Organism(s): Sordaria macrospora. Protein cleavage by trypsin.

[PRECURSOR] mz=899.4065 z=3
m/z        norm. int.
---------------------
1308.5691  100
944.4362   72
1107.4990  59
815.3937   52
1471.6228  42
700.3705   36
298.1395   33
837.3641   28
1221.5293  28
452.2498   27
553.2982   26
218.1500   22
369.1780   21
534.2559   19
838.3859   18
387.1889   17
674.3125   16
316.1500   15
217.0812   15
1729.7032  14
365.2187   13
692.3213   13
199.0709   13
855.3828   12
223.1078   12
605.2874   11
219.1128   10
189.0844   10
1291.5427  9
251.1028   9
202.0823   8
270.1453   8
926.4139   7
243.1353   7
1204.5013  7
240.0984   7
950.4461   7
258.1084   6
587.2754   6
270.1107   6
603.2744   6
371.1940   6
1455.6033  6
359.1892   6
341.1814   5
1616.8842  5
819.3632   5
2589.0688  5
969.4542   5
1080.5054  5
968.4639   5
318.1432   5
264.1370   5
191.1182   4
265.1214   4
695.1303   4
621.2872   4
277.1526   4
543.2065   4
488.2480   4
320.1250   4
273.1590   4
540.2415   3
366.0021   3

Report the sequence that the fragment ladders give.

At charge 3+, a precursor m/z of 899.4065 gives a neutral mass of 2695.198 Da.

y series | from C-terminus | start H2O + H+ (19.018):
y2 218.1500: +199.1322 = a gap that could be A + K
y3 365.2187: +147.0687 = F
y4 452.2498: +87.0311 = S
y5 553.2982: +101.0484 = T
y6 700.3705: +147.0723 = F
y7 815.3937: +115.0232 = D
y8 944.4362: +129.0425 = E
y9 1107.4990: +163.0628 = Y
y10 1221.5293: +114.0303 = N
y11 1308.5691: +87.0398 = S
y12 1471.6228: +163.0537 = Y
Going from the last y ion to the whole peptide (MH+): 1224.58 = a gap of unknown composition

b-ion series, N-terminus onward, starting at 1.007 (a proton):
b2 217.0812: +216.0739 = a gap that could be D + T, or E + S
b3 316.1500: +99.0688 = V
b4 387.1889: +71.0389 = A
b5 534.2559: +147.0670 = F
b6 605.2874: +71.0315 = A
b7 692.3213: +87.0339 = S
b8 855.3828: +163.0615 = Y
b9 968.4639: +113.0811 = L/I

From b 968.4639, y 1471.6228 and the neutral mass: 257.13 = a gap that could be A + W, or E + K

These singly charged ions give only part of the sequence: [216.0739]VAFASYL[257.13]YSNYEDFTSF[199.1322]. Leu and Ile weigh the same, so both are written L.

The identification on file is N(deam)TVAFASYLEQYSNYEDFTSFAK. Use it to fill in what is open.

Gap 216.0739 -> N(deam)T (216.075)
Gap 257.13 -> EQ (257.101)
Gap 199.1322 -> AK (199.132)
Peptide mass: 2695.197 Da (calculated).

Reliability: 0.99
Peak identities: 1308.5691 -> y11, 944.4362 -> y8, 1107.4990 -> y9, 815.3937 -> y7, 1471.6228 -> y12, 700.3705 -> y6, 298.1395 -> b3-H2O, 1221.5293 -> y10, 452.2498 -> y4, 553.2982 -> y5, 218.1500 -> y2, 369.1780 -> b4-H2O, 534.2559 -> b5, 387.1889 -> b4, 674.3125 -> b7-H2O, 316.1500 -> b3, 217.0812 -> b2, 365.2187 -> y3, 692.3213 -> b7, 199.0709 -> b2-H2O, 855.3828 -> b8, 223.1078 -> internal SY-CO, 605.2874 -> b6, 219.1128 -> internal AF, 189.0844 -> a2, 1291.5427 -> y11-NH3, 251.1028 -> internal SY, 202.0823 -> internal SN, 926.4139 -> y8-H2O, 243.1353 -> internal LE, 1204.5013 -> y10-NH3, 240.0984 -> internal EQ-H2O, 258.1084 -> internal EQ, 587.2754 -> b6-H2O, 371.1940 -> internal LEQ, 359.1892 -> a4, 968.4639 -> b9, 191.1182 -> internal AF-CO, 277.1526 -> y5 2+